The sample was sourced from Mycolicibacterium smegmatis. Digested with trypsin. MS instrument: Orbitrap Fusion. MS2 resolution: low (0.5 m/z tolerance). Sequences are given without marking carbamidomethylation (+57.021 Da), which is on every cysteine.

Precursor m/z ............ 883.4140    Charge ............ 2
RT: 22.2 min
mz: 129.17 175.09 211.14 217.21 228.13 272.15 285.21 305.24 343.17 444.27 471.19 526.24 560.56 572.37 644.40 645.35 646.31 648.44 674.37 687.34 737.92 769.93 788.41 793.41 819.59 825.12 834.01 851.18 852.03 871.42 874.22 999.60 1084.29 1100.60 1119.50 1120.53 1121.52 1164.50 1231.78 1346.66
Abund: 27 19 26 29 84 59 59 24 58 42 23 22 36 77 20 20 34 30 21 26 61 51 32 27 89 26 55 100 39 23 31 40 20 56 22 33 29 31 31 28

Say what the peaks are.
175.09: y1, 211.14: b2-NH3, 228.13: b2, 272.15: y2, 285.21: b3, 343.17: y3, 444.27: y4, 471.19: b5, 572.37: y5, 648.44: y11++, 687.34: y6, 769.93: y14++, 788.41: y7, 825.12: y15-H2O++, 834.01: y15++, 874.22: p-H2O++, 1164.50: y10

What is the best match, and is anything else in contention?
VQGADMTQM[Oxidation]TDKTAPR
P(correct): 85%
Close rivals: VQGADM[Oxidation]TQMTDKTAPR (15%)
The site of the modification is ambiguous.

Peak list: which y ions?
y1, y2, y3, y4, y5, y6, y7, y10, y11, y14 and y15.

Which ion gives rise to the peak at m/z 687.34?
Assignment for m/z 687.34: y6, i.e. the last 6 residues (DKTAPR), charge 1+.

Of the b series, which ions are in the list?
b2, b3 and b5.

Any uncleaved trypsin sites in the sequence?
1 missed: after K12.